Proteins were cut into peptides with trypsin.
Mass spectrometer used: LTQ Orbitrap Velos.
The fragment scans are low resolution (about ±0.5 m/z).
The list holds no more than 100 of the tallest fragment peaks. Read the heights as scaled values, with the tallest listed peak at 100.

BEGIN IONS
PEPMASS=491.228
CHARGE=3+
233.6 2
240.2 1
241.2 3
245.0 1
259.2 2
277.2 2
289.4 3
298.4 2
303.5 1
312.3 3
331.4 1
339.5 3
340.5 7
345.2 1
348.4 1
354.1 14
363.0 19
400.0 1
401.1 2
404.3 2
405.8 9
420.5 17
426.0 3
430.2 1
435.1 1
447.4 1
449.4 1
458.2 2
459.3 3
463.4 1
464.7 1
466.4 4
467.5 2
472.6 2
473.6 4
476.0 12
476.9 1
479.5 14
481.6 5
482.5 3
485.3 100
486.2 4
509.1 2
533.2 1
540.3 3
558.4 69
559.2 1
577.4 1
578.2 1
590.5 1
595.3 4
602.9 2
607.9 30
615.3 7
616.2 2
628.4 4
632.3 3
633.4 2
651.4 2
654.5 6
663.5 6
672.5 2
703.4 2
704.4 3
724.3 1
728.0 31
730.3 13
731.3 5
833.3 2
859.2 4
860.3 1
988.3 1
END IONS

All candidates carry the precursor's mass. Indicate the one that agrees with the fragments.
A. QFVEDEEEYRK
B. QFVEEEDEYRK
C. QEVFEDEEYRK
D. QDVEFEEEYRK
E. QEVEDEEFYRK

Option C. How many b and y ions does each candidate match? 9 for A, 9 for B, 13 for C, 11 for D and 10 for E.

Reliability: confident, 99%
Peaks accounted for:
m/z 466.4: y_3
m/z 233.6: y_3^2
m/z 595.3: y_4
m/z 363.0: y_5^2
m/z 420.5: y_6^2
m/z 558.4: y_8^2
m/z 607.9: y_9^2
m/z 405.8: y_9^3
m/z 476.0: y_7-18^2
m/z 615.3: b_5-18
m/z 730.3: b_6-18
m/z 354.1: y_5-18^2 or y_5-17^2
m/z 616.2: b_5-18 iso1
m/z 731.3: b_6-18 iso1